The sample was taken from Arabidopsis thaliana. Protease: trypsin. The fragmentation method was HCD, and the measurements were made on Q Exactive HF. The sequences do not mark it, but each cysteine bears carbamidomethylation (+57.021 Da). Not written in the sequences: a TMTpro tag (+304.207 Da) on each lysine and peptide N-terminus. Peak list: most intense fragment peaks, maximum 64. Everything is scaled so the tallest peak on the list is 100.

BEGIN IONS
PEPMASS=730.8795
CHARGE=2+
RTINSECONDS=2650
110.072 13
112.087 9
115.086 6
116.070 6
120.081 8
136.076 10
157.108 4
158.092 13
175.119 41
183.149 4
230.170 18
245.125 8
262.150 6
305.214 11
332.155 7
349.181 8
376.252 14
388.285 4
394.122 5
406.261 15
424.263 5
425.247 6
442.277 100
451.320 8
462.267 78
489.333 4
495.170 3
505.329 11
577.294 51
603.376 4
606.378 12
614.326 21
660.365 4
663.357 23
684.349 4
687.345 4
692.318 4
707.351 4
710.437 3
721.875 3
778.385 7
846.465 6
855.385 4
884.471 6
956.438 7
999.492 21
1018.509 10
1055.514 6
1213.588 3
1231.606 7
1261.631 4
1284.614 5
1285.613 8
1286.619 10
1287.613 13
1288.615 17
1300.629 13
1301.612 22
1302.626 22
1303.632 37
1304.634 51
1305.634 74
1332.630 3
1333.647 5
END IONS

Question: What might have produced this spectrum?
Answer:
- TVTYDDLSSR (prob. 99%)

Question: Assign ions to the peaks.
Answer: {"imm R-17": 112.087, "imm Y": 136.076, "y1-18": 157.108, "y1-17": 158.092, "y1": 175.119, "y2-17": 245.125, "y2": 262.150, "whole tag": 305.214, "y3-17": 332.155, "y3": 349.181, "int YDD": 394.122, "b1": 406.261, "y4": 462.267, "int TYDD": 495.170, "b2": 505.329, "y5": 577.294, "b3": 606.378, "y6": 692.318, "precursor-18^2+": 721.875, "y7": 855.385, "b5": 884.471, "y8": 956.438, "b6": 999.492}

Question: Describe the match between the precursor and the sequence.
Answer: The error is -2.4 ppm relative to the theoretical m/z of 730.8812.

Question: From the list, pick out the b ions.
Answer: b1, b2, b3, b5 and b6.